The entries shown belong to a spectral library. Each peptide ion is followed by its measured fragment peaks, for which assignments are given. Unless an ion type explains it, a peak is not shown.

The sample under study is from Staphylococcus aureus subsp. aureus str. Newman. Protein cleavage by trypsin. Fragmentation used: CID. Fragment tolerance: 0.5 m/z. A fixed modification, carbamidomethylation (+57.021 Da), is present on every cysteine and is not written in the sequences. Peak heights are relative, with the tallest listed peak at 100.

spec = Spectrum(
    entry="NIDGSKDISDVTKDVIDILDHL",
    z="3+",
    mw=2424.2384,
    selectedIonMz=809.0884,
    peaks=[(610.4, 26, "y5"), (690.9, 20, "y12(2+)"), (725.4, 21, "y6"), (733.6, 36, "y20(3+)"), (745.2, 33, "b14(2+)"), (765.6, 65, "b21(3+)"), (771.5, 45, "y21(3+)"), (838.6, 25, "y7"), (848.8, 12, "y15(2+)"), (851.2, 12, "b16(2+)"), (906.3, 18, "y16(2+)"), (908.6, 44, "b17(2+)"), (937.7, 18, "y8"), (965.4, 15, "b18(2+)"), (1021.7, 18, "b19(2+)"), (1042.3, 36, "y19(2+)"), (1045.5, 28, "b10"), (1052.6, 54, "y9"), (1053.7, 24, "y9+i"), (1079.3, 79, "b20(2+)"), (1099.9, 100, "y20(2+)"), (1144.5, 14, "b11"), (1245.8, 15, "b12")]
)
How sure: secure